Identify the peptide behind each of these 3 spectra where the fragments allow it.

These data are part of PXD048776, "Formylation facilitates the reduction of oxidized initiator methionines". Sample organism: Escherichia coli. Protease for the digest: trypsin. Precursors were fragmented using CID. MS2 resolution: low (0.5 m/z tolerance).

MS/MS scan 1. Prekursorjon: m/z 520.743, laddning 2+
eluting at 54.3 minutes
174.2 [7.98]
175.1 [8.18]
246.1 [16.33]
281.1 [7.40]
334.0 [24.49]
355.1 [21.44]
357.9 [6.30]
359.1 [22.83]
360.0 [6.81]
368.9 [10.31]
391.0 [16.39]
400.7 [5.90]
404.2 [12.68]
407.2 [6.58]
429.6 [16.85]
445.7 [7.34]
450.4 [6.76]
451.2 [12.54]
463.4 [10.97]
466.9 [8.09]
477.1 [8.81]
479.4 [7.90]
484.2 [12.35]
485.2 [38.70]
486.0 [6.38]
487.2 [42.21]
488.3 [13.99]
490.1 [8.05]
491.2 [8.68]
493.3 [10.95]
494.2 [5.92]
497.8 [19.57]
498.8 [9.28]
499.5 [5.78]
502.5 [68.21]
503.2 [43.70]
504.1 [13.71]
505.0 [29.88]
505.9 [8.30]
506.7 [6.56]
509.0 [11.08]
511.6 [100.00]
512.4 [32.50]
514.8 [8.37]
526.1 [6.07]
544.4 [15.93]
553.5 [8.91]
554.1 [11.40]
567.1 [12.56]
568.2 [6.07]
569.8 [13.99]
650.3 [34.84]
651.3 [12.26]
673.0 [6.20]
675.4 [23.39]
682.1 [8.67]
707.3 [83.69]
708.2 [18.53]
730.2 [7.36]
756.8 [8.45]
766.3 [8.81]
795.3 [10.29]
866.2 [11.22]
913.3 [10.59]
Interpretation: DW(+31.99)GYQLAR, fairly high
Modified residues: dioxidation on W2 | Intensity explained: 43% | Backbone bonds with an ion: 7 of 7
Fragment assignments: 175.1 y_1, 246.1 y_2, 334.0 b_2, 359.1 y_3, 360.0 y_3 isotope, 391.0 b_3, 463.4 y_7²⁺, 487.2 y_4, 488.3 y_4 isotope, 511.6 prec-H2O²⁺, 526.1 a_4, 554.1 b_4, 650.3 y_5, 651.3 y_5 isotope, 682.1 b_5, 707.3 y_6, 708.2 y_6 isotope, 795.3 b_6, 866.2 b_7

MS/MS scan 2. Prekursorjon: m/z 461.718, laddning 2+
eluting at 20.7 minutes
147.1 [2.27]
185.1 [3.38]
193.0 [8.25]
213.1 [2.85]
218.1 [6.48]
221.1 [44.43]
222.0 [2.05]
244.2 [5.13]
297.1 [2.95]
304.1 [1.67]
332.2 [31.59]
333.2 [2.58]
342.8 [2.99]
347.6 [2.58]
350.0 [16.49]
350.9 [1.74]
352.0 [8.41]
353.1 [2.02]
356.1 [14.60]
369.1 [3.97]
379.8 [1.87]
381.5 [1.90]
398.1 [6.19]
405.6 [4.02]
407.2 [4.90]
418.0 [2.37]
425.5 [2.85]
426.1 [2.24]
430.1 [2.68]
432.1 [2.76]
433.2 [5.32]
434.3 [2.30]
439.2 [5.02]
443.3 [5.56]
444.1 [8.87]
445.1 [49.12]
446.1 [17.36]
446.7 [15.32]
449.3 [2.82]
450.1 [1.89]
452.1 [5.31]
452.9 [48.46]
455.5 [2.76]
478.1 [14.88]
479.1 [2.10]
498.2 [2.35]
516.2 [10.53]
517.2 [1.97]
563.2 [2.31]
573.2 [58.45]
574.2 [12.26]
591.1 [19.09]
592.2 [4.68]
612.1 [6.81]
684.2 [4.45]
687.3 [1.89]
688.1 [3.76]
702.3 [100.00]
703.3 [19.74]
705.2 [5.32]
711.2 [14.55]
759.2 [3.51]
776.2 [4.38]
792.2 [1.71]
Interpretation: GM(+31.99)EGAINAK, fairly high
Modified residues: dioxidation on M2 | Intensity explained: 77% | Backbone bonds with an ion: 7 of 8
Fragment assignments: 147.1 y_1, 193.0 a_2, 218.1 y_2, 221.1 b_2, 332.2 y_3, 350.0 b_3, 350.9 b_3 isotope, 352.0 y_7²⁺, 407.2 b_4, 445.1 y_4, 446.1 y_4 isotope, 452.9 prec-H2O²⁺, 478.1 b_5, 479.1 b_5 isotope, 498.2 y_5-H2O, 516.2 y_5, 517.2 y_5 isotope, 563.2 a_6, 573.2 y_6, 574.2 y_6 isotope, 591.1 b_6, 592.2 b_6 isotope, 684.2 y_7-H2O, 688.1 b_7-NH3, 702.3 y_7, 703.3 y_7 isotope, 705.2 b_7, 759.2 b_8-NH3, 776.2 b_8

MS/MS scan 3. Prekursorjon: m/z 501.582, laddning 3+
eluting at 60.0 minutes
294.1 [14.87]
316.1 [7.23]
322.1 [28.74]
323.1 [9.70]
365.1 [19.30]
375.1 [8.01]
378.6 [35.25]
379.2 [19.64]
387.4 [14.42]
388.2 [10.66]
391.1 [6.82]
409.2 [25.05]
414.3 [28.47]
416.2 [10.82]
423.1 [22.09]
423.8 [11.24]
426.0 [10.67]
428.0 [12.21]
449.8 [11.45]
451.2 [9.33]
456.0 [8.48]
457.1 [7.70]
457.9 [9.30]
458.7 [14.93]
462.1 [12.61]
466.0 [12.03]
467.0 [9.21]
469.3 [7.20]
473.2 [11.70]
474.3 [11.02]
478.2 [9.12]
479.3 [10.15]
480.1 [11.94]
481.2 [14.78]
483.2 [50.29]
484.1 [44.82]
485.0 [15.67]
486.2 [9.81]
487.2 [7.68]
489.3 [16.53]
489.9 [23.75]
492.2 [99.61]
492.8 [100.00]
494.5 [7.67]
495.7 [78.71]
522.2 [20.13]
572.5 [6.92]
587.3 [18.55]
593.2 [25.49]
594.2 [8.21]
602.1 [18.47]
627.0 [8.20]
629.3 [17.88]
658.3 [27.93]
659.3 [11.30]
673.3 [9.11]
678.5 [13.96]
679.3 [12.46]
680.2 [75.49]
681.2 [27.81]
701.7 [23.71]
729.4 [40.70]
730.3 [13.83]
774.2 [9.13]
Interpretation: HM(+15.99)GW(+15.99)TEAADLIVK, medium; H(+15.99)M(+15.99)GWTEAADLIVK, very low
The site of the modification is ambiguous.
Fragment assignments, assuming the first: 365.1 y_7²⁺, 378.6 b_6-H2O²⁺, 423.1 b_7²⁺, 458.7 b_8²⁺, 495.7 prec-H2O³⁺, 587.3 y_5, 629.3 b_11²⁺, 658.3 y_6, 659.3 y_6 isotope, 729.4 y_7, 730.3 y_7 isotope, 774.2 b_6